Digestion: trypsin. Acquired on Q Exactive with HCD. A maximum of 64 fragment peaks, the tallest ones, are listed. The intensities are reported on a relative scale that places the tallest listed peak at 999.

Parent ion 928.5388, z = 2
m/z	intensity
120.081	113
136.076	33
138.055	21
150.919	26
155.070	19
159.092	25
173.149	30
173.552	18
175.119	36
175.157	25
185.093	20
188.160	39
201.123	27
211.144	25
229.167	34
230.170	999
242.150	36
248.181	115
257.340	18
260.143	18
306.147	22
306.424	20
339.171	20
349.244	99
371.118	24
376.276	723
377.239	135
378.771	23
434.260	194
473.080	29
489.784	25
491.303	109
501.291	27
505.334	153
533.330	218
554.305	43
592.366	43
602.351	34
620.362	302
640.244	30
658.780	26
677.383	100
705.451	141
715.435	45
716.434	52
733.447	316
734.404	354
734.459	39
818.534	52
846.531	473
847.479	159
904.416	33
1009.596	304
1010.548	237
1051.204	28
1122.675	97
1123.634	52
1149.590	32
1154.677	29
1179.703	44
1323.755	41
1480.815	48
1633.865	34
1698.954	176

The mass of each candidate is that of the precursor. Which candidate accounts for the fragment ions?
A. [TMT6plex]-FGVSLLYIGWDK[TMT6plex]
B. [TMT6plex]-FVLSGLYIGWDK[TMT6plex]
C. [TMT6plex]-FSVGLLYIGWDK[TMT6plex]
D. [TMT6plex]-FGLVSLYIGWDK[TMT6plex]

Choose A, [TMT6plex]-FGVSLLYIGWDK[TMT6plex].

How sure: secure, 99%
Assignments: 120.081 immonium F, 136.076 immonium Y, 159.092 immonium W, 201.123 SL internal, 230.170 tag ion, 349.244 a1, 376.276 y1, 377.239 b1, 434.260 b2, 491.303 y2, 505.334 a3, 533.330 b3, 592.366 a4, 602.351 b4-H2O, 620.362 b4, 677.383 y3, 705.451 a5, 715.435 b5-H2O, 733.447 b5, 734.404 y4, 818.534 a6, 846.531 b6, 1009.596 b7, 1010.548 y6, 1122.675 b8, 1123.634 y7, 1179.703 b9, 1323.755 y9, 1480.815 b11